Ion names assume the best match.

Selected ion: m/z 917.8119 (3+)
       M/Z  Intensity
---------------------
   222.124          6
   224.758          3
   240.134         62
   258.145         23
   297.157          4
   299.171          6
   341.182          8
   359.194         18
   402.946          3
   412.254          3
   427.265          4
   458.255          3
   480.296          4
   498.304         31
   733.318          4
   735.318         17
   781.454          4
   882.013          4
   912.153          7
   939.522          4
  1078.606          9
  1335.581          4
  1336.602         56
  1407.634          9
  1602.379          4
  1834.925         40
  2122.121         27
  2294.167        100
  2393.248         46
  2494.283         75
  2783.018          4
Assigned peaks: y9 = 1078.606 | y13++ = 781.454 | y18 = 2122.121 | y20 = 2294.167 | y21 = 2393.248 | y22 = 2494.283 | b2 = 258.145 | b3 = 359.194 | b4 = 458.255 | y4-NH3 = 498.304 | b2-H2O = 240.134 | b3-H2O = 341.182 | precursor-NH3+++ = 912.153 | internal-GQL = 299.171
Peptide: EKTVGDNMDVTVLRDGQLQHIQVR
Match confidence: very likely
Mods: none; Mass error: +0.2 ppm; Share of listed intensity explained: 71%; Bonds covered: 6 of 23; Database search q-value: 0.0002; Protein: Putative 2-alkenal reductase (NVIE_011300, A0A060HP70); Location: 372-395

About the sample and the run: organism=Nitrososphaera viennensis EN76. Recorded for this sample: strain: EN76; material: cells; treatment: copper limitation (TETA chelator); time: 13 days; extract: TRIzol protein extract. The enzyme used for digestion was trypsin. Which instrument? Q Exactive Plus. The software merged each recognised isotope cluster into one peak at charge 1.